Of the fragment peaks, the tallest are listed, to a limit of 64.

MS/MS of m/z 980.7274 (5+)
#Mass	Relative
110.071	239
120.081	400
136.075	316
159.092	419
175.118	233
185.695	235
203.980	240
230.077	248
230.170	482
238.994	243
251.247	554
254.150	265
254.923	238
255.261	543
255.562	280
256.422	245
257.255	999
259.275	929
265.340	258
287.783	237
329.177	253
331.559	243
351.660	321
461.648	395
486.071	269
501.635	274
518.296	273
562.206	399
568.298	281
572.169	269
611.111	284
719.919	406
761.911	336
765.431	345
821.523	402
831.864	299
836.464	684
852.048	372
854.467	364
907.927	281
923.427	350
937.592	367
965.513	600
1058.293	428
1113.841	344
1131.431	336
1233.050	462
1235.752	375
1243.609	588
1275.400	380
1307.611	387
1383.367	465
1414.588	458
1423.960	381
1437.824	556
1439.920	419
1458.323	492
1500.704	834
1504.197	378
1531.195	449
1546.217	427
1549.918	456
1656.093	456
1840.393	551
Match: (tmt)-K(tmt)YSVWIGGSILASLSTFQQMWISK(tmt)QEYDEAGPSIVHR
Match confidence: about even, 60%
Also possible: something unlisted, about even, 40%
Measured neutral mass: 4898.601 Da
Labelled peaks: 110.071 Imm-H; 120.081 Imm-F; 136.075 Imm-Y; 159.092 Imm-W; 175.118 y1; 230.170 intact tag; 765.431 y7; 836.464 y8; 965.513 y9; 1235.752 b6; 1243.609 y11; 1500.704 y13; 1549.918 b10

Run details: Species of origin: Mytilus galloprovincialis. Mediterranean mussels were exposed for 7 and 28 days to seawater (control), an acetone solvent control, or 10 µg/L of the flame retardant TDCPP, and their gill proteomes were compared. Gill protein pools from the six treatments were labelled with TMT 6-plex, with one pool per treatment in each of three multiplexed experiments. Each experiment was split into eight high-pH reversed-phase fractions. Recorded for this sample: run type: fraction series; material: gills; mixed conditions: control, solvent control (acetone) and TDCPP 10 µg/L at 7 and 28 days; extract: high pH reversed-phase peptide fraction; fraction: fraction 8. The protease used was trypsin. These spectra were measured on LTQ Orbitrap Elite.